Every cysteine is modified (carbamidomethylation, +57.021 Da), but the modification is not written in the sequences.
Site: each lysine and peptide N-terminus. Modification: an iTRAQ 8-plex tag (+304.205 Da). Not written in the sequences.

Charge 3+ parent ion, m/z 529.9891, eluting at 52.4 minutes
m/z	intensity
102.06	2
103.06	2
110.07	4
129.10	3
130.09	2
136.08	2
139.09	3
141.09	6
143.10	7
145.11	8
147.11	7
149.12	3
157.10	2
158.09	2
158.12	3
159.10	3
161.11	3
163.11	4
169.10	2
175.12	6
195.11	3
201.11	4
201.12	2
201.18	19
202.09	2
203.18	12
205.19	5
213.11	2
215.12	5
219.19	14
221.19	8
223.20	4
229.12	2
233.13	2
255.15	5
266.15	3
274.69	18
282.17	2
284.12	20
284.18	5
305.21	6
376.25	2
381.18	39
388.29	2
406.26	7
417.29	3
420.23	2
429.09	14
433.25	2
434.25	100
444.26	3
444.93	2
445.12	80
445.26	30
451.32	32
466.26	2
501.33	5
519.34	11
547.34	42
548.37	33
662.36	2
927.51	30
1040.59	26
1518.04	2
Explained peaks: y_1 +K = 451.32; y_2 +P = 548.37; y_2^2 = 274.69; b_1 +E = 434.25; b_2 +I = 547.34; b_6 = 927.51; b_7 +I = 1040.59; a_1 = 406.26; a_2 = 519.34; internal-PA = 169.10; internal-PP = 195.11; internal-DI-CO = 201.12; internal-DI = 229.12; internal-PPA = 266.15; internal-PAD = 284.12; internal-PPAD = 381.18; E immonium = 102.06; whole tag = 305.21
Sequence: EIPPADIPK, 98%
Modifications: only the fixed ones
Formula: C59[13C]14H122N16[15N]2O20
Theoretical neutral mass: 1586.9493 Da
Precursor mass error: -2.4 ppm
Matched intensity: 55%
Bonds covered: 5 of 8
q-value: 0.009
Residues whose order the peaks leave open: P3-D6

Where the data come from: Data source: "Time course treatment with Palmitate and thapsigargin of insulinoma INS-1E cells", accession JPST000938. The sample comes from Rattus rattus. Experimental condition: material: INS-1E insulinoma cells; strain: INS-1E. The enzyme used for digestion was trypsin. The spectra come from LTQ Orbitrap Velos, and fragmentation was by HCD.